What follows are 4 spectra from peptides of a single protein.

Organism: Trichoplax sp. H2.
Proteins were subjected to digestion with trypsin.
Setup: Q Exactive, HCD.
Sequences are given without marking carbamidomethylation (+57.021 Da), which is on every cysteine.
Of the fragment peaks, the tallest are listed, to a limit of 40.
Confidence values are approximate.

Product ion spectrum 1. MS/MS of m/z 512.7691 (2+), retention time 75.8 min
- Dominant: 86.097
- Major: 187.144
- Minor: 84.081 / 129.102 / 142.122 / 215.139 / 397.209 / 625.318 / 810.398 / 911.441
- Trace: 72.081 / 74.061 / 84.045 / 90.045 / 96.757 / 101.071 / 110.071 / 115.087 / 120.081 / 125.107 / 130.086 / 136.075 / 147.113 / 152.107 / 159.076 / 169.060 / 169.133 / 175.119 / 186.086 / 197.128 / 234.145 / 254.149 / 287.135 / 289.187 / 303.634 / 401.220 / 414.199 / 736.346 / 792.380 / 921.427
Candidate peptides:
1. LTGQLDYSK: very strong
Annotated peaks: {"imm L/I": 86.097, "a2": 187.144, "y7": 810.398, "b2": 215.139, "y3": 397.209, "y5": 625.318, "y1-H2O": 129.102, "y8": 911.441, "imm K-NH3": 84.081, "y1": 147.113, "y2": 234.145, "imm Y": 136.075, "int. GQ": 186.086, "imm T": 74.061, "imm Q": 101.071, "b2-H2O": 197.128, "imm Q-NH3": 84.045, "y1-NH3": 130.086, "y6-NH3": 736.346, "int. TGQ": 287.135, "int. TG": 159.076, "b3-H2O": 254.149, "int. GQLD": 414.199, "y7-H2O": 792.380}

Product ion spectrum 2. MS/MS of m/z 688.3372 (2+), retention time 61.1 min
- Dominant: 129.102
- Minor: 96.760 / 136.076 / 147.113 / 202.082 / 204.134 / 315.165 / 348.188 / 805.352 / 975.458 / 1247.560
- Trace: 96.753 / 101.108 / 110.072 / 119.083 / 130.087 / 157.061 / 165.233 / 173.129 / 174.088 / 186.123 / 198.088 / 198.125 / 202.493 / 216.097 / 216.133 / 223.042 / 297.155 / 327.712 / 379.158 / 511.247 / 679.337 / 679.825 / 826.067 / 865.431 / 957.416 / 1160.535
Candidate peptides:
1. KSGQGIYMYGSGK: very strong
Annotated peaks: {"y1-H2O": 129.102, "y2": 204.134, "y4": 348.188, "int. GSG": 202.082, "y7": 805.352, "y12": 1247.560, "y9": 975.458, "imm Y": 136.076, "y1": 147.113, "y5": 511.247, "y11": 1160.535, "y1-NH3": 130.087, "y2-H2O": 186.123, "b2-H2O": 198.125, "b2": 216.133, "precursor-H2O++": 679.337, "b8": 865.431, "a1": 101.108, "precursor-NH3++": 679.825}

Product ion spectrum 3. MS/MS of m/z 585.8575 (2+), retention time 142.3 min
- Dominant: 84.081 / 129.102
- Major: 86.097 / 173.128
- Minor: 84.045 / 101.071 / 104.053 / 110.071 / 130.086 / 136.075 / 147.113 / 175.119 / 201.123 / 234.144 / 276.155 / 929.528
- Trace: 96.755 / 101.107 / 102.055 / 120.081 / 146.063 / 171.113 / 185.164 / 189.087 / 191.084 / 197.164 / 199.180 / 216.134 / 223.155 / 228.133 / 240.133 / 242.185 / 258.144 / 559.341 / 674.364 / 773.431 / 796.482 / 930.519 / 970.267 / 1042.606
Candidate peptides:
1. KLGVVDALVEK: very strong
Annotated peaks: {"y1-H2O": 129.102, "imm K-NH3": 84.081, "imm L/I": 86.097, "y1": 147.113, "y9": 929.528, "y1-NH3": 130.086, "imm E-H2O": 84.045, "y2": 276.155, "imm E": 102.055, "y2-H2O": 258.144, "y7": 773.431, "b8": 796.482, "y10": 1042.606, "b2": 242.185, "a1": 101.107, "y6": 674.364, "y5": 559.341}

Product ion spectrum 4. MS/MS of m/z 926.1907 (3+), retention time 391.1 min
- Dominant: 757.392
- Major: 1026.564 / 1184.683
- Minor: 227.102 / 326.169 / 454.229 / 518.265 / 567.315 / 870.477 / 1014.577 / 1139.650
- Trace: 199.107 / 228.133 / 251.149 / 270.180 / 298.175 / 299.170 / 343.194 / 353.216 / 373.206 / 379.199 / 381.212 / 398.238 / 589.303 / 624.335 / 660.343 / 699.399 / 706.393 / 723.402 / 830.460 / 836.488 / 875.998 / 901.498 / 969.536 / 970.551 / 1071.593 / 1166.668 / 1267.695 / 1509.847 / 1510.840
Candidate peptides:
1. IASTLDKTAIGLPEVQLGVLPAAGGTQR: very strong
Annotated peaks: {"y8": 757.392, "y11": 1026.564, "b12": 1184.683, "y9": 870.477, "int. PEVQ": 454.229, "int. PE": 227.102, "int. PEV": 326.169, "y12": 1139.650, "b10": 1014.577, "int. PEVQL": 567.315, "y5": 518.265, "y10": 969.536, "int. PEVQLG": 624.335, "b11": 1071.593, "int. PE-CO": 199.107, "y13": 1267.695, "y6": 589.303, "y8++": 379.199, "int. TAIG": 343.194, "b17++": 875.998, "b9": 901.498, "b12-H2O": 1166.668, "b8": 830.460, "int. VQ": 228.133, "int. QLG": 299.170, "b15 M+1": 1510.840, "y7": 660.343, "int. LGV": 270.180, "int. VQLG": 398.238, "b15": 1509.847, "b4": 373.206, "int. LPAA": 353.216}

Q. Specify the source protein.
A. enoyl-CoA hydratase (TRIADDRAFT_58079, B3S2M5, Trichoplax adhaerens).

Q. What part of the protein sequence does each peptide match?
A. IASTLDKTAIGLPEVQLGVLPAAGGTQR (129-156), KLGVVDALVEK (183-193), LTGQLDYSK (401-409), KSGQGIYMYGSGK (603-615).

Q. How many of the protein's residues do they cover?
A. 61 of 737 amino acid residues (8%).